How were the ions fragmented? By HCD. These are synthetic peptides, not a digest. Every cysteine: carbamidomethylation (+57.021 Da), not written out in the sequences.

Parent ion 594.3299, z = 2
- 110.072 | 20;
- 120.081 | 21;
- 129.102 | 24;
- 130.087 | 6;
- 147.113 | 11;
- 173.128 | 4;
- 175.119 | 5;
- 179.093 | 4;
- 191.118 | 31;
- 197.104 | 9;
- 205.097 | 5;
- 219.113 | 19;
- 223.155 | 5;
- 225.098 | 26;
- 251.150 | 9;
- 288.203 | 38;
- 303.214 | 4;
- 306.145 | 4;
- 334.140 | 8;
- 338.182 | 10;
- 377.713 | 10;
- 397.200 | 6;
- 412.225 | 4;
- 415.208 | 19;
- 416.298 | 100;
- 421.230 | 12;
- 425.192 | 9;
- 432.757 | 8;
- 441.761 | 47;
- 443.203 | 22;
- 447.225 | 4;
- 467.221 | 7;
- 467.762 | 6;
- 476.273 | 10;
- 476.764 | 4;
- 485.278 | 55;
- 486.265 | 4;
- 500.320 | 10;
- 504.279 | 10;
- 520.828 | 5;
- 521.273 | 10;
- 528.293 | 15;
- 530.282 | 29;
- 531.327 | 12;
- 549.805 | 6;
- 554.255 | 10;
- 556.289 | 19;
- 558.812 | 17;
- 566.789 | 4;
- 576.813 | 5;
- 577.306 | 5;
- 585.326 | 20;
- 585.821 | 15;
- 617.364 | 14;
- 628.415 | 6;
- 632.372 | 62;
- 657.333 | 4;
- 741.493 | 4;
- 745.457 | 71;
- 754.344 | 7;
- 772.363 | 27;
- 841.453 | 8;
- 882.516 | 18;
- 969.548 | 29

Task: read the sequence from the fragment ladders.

Since the precursor at m/z 594.3299 has charge 2+, its neutral mass is 1186.645 Da.

The y ions, taken from the C-terminus, build up from water plus a proton (19.018):
y1 147.113: +128.095 = K
y2 303.214: +156.101 = R
y3 416.298: +113.084 = L/I
y4 531.327: +115.029 = D
y5 632.372: +101.045 = T
y6 745.457: +113.085 = L/I
y7 882.516: +137.059 = H
y8 969.548: +87.032 = S
Delta (MH+ - last y): 218.10 = possibly A + F

b ladder as read from the N-terminus, with a proton (1.007) as the base:
b2 219.113: +218.106 = possibly A + F
b3 306.145: +87.032 = S
b4 443.203: +137.058 = H
b5 556.289: +113.086 = L/I
b6 657.333: +101.044 = T
b7 772.363: +115.030 = D
Gap from the last b ion to MH+ - H2O: 397.28 = a gap (residues unknown)

From these steps alone: <gap 218.106>SHLTDLRK. I and L are not distinguished.

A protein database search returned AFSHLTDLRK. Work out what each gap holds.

AF accounts for the 218.106 gap (calc. 218.106).
Whole peptide: calculated 1186.646 Da, measured 1186.645.

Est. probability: 0.99
Fragment annotation:
- H immonium, 110.072
- F immonium, 120.081
- y1-H2O, 129.102
- y1-NH3, 130.087
- y1, 147.113
- a2, 191.118
- internal SH-CO, 197.104
- b2, 219.113
- internal HL-CO, 223.155
- internal SH, 225.098
- internal HL, 251.150
- y2, 303.214
- b3, 306.145
- internal SHL, 338.182
- a4, 415.208
- y3, 416.298
- b4-H2O, 425.192
- y7-H2O++, 432.757
- y7++, 441.761
- b4, 443.203
- internal HLTD, 467.221
- y8-H2O++, 476.273
- y8-NH3++, 476.764
- y8++, 485.278
- internal TDLR, 486.265
- b9++, 521.273
- a5, 528.293
- y4, 531.327
- y9-H2O++, 549.805
- b5, 556.289
- y9++, 558.812
- prec-H2O++, 585.326
- prec-NH3++, 585.821
- y5, 632.372
- b6, 657.333
- y6, 745.457
- b7, 772.363
- y7, 882.516
- y8, 969.548
Probably co-isolated: FGELLKPQKK (2+, m/z 594.36): b2 205.097, b3 334.140, b4 447.225, y4 500.320, y5 628.415